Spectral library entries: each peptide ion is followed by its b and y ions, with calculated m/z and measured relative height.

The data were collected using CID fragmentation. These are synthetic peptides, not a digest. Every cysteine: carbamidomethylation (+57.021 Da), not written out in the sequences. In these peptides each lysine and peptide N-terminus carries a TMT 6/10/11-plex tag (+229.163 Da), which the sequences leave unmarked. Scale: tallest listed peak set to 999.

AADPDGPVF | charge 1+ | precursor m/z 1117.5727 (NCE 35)
372.244 / 50 = b2
487.271 / 999 = b3
631.309 / 100 = y6
699.351 / 889 = b5
746.336 / 20 = y7
756.373 / 100 = b6
853.425 / 30 = b7
952.494 / 250 = b8

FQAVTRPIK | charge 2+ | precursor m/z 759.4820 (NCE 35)
376.276 / 828 = y1
377.239 / 514 = b1
422.284 / 57 = y5²⁺
466.779 / 114 = b6²⁺
471.819 / 29 = y6²⁺
489.360 / 200 = y2
505.297 / 400 = b2
507.337 / 29 = y7²⁺
571.848 / 342 = b8²⁺
576.334 / 457 = b3
586.413 / 999 = y3
675.403 / 685 = b4
742.514 / 970 = y4
776.450 / 86 = b5
843.561 / 457 = y5
932.552 / 542 = b6
942.630 / 285 = y6
1013.667 / 542 = y7
1029.604 / 29 = b7
1141.725 / 685 = y8
1142.688 / 657 = b8

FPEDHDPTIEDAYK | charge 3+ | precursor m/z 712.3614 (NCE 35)
376.276 / 350 = y1
377.239 / 160 = b1
427.727 / 10 = y5²⁺
428.214 / 150 = b5²⁺
484.269 / 10 = y6²⁺
485.727 / 999 = b6²⁺
534.253 / 80 = b7²⁺
534.792 / 50 = y7²⁺
539.339 / 699 = y2
583.319 / 579 = y8²⁺
584.777 / 420 = b8²⁺
603.334 / 240 = b3
610.376 / 629 = y3
640.832 / 230 = y9²⁺
718.361 / 320 = b4
725.403 / 549 = y4
763.354 / 959 = b11²⁺
766.875 / 170 = y11²⁺
798.873 / 889 = b12²⁺
854.446 / 849 = y5
855.420 / 559 = b5
880.404 / 370 = b13²⁺
967.530 / 230 = y6
970.447 / 879 = b6
1068.578 / 60 = y7
1165.630 / 400 = y8
1168.547 / 10 = b8
1280.657 / 40 = y9
1281.631 / 30 = b9

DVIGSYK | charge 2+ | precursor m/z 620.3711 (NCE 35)
345.197 / 759 = b1
376.276 / 250 = y1
444.266 / 669 = b2
539.339 / 190 = y2
557.350 / 599 = b3
614.371 / 170 = b4
626.371 / 110 = y3
683.393 / 999 = y4
701.403 / 150 = b5
796.477 / 659 = y5
864.466 / 80 = b6
895.545 / 390 = y6

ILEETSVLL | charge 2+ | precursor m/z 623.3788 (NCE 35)
245.186 / 393 = y2
343.254 / 30 = b1
344.254 / 61 = y3
431.286 / 30 = y4
456.338 / 30 = b2
532.334 / 30 = y5
585.381 / 91 = b3
714.424 / 30 = b4
790.419 / 30 = y7
815.471 / 30 = b5
902.503 / 91 = b6
903.503 / 30 = y8
1001.572 / 999 = b7

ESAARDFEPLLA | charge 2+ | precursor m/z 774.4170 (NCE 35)
359.213 / 40 = b1
413.276 / 50 = y4
430.227 / 140 = b6²⁺
446.245 / 20 = b2
503.761 / 50 = b7²⁺
517.282 / 40 = b3
568.283 / 240 = b8²⁺
588.319 / 50 = b4
595.314 / 10 = y11²⁺
616.809 / 160 = b9²⁺
673.351 / 440 = b10²⁺
689.387 / 20 = y6
729.893 / 999 = b11²⁺
744.420 / 80 = b5
804.414 / 10 = y7
859.447 / 80 = b6
960.515 / 20 = y8
1006.516 / 30 = b7
1031.552 / 20 = y9
1102.589 / 20 = y10
1135.558 / 160 = b8
1189.621 / 50 = y11
1345.695 / 50 = b10

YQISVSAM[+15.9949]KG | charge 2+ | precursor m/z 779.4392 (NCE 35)
521.292 / 666 = b2
634.376 / 666 = b3
721.408 / 333 = b4
738.402 / 999 = y5
741.923 / 333 = b9²⁺
820.477 / 333 = b5
924.502 / 666 = y7

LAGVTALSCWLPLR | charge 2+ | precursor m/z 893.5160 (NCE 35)
343.254 / 450 = b1
385.256 / 290 = y3
414.291 / 380 = b2
471.313 / 559 = b3
498.340 / 120 = y4
570.381 / 519 = b4
671.429 / 320 = b5
684.419 / 130 = y5
742.466 / 390 = b6
844.450 / 160 = y6
855.550 / 390 = b7
931.482 / 440 = y7
942.582 / 180 = b8
1044.566 / 360 = y8
1102.613 / 130 = b9
1115.603 / 410 = y9
1216.651 / 959 = y10
1288.692 / 200 = b10
1315.719 / 170 = y11
1372.741 / 719 = y12
1401.776 / 519 = b11
1443.778 / 999 = y13
1611.913 / 100 = b13

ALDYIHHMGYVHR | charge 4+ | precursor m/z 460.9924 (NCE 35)
156.593 / 60 = y2²⁺
175.119 / 100 = y1
206.127 / 40 = y3²⁺
287.658 / 40 = y4²⁺
300.482 / 20 = y7³⁺
301.207 / 60 = b1
312.178 / 320 = y2
316.169 / 60 = y5²⁺
360.533 / 40 = b7³⁺
381.689 / 140 = y6²⁺
383.863 / 120 = y9³⁺
404.213 / 120 = b8³⁺
411.246 / 360 = y3
414.291 / 160 = b2
423.220 / 280 = b9³⁺
438.217 / 879 = y10³⁺
450.219 / 979 = y7²⁺
471.766 / 100 = b6²⁺
476.559 / 80 = y11³⁺
477.574 / 40 = b10³⁺
510.597 / 80 = b11³⁺
514.254 / 140 = y12³⁺
518.748 / 999 = y8²⁺
529.318 / 779 = b3
540.295 / 440 = b7²⁺
556.284 / 100 = b12³⁺
574.310 / 160 = y4
575.290 / 340 = y9²⁺
605.816 / 100 = b8²⁺
631.331 / 160 = y5
634.326 / 340 = b9²⁺
656.822 / 120 = y10²⁺
692.382 / 400 = b4
714.336 / 40 = y11²⁺
715.858 / 559 = b10²⁺
762.372 / 120 = y6
765.392 / 160 = b11²⁺
805.466 / 100 = b5
899.430 / 40 = y7
942.525 / 60 = b6

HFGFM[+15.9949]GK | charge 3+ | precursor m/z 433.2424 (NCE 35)
257.652 / 90 = b2²⁺
286.163 / 460 = b3²⁺
290.670 / 509 = y3²⁺
359.697 / 999 = b4²⁺
364.204 / 380 = y4²⁺
367.229 / 589 = b1
376.276 / 260 = y1
392.715 / 70 = y5²⁺
461.726 / 120 = b6²⁺
466.249 / 280 = y6²⁺
514.298 / 190 = b2
571.319 / 749 = b3
580.333 / 470 = y3
718.387 / 549 = b4
727.401 / 30 = y4
784.422 / 20 = y5

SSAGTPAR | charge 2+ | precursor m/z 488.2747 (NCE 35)
175.119 / 324 = y1
246.156 / 27 = y2
251.143 / 40 = y5²⁺
286.661 / 81 = y6²⁺
317.202 / 162 = b1
343.209 / 283 = y3
404.234 / 216 = b2
444.257 / 54 = y4
475.271 / 324 = b3
501.278 / 95 = y5
532.293 / 135 = b4
572.315 / 203 = y6
633.341 / 999 = b5
659.347 / 216 = y7
730.393 / 40 = b6
801.430 / 878 = b7

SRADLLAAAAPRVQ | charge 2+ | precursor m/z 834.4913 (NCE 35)
473.303 / 70 = b2
478.790 / 23 = b7²⁺
499.299 / 93 = y4
505.311 / 23 = y10²⁺
514.309 / 70 = b8²⁺
544.340 / 46 = b3
549.827 / 116 = b9²⁺
562.825 / 46 = y11²⁺
570.336 / 70 = y5
585.346 / 116 = b10²⁺
641.373 / 93 = y6
659.367 / 859 = b4
676.394 / 46 = y13²⁺
711.923 / 558 = b12²⁺
712.410 / 279 = y7
761.457 / 511 = b13²⁺
772.451 / 70 = b5
783.447 / 116 = y8
885.536 / 46 = b6
896.531 / 93 = y9
956.573 / 70 = b7
1009.615 / 999 = y10
1027.610 / 70 = b8
1098.647 / 163 = b9
1124.642 / 93 = y11
1169.684 / 325 = b10
1195.679 / 139 = y12